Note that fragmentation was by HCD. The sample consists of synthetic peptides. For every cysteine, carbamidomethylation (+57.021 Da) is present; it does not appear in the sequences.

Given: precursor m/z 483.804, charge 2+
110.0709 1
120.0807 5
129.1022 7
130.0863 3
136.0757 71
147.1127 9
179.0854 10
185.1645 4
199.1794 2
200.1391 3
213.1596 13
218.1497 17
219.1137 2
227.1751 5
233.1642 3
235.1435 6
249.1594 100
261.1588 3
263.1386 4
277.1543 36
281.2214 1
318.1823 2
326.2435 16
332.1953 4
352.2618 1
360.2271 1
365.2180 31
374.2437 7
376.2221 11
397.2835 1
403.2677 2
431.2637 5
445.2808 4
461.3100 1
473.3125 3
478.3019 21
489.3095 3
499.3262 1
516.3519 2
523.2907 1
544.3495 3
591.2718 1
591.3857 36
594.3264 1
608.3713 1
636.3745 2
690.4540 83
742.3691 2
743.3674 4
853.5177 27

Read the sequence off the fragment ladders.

Precursor m/z 483.804, charge 2+, neutral mass 965.593 Da.

y series | from C-terminus | start H2O + H+ (19.018):
y1 147.1127: +128.0949 = K
y2 218.1497: +71.0370 = A
y3 365.2180: +147.0683 = F
y4 478.3019: +113.0839 = L/I
y5 591.3857: +113.0838 = L/I
y6 690.4540: +99.0683 = V
y7 853.5177: +163.0637 = Y
Last y ion to MH+: 113.08 = L/I

b ladder, read from the N-terminal end, beginning with a proton (1.007):
b2 277.1543: +276.1470 = perhaps L/I + Y (order unknown)
b3 376.2221: +99.0678 = V
b4 489.3095: +113.0874 = L/I

The match is the peptide LYVLLFAK. Its calculated mass is 965.595 Da. Caveat: nothing in these steps tells L from I.

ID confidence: 0.99
Peaks accounted for:
- 147.1127: y1 +K
- 218.1497: y2 +A
- 365.2180: y3 +F
- 478.3019: y4 +L
- 591.3857: y5 +L
- 690.4540: y6 +V
- 853.5177: y7 +Y
- 277.1543: b2 +LY
- 376.2221: b3 +V
- 489.3095: b4 +L
- 129.1022: y1-H2O
- 130.0863: y1-NH3
- 200.1391: y2-H2O
- 249.1594: a2
- 461.3100: a4
- 185.1645: internal-VL-CO
- 199.1794: internal-LL-CO
- 213.1596: internal-VL
- 219.1137: internal-FA
- 227.1751: internal-LL
- 233.1642: internal-LF-CO
- 235.1435: internal-YV-CO
- 261.1588: internal-LF
- 263.1386: internal-YV
- 326.2435: internal-VLL
- 332.1953: internal-LFA
- 374.2437: internal-LLF
- 445.2808: internal-LLFA
- 473.3125: internal-VLLF
- 120.0807: F immonium
- 136.0757: Y immonium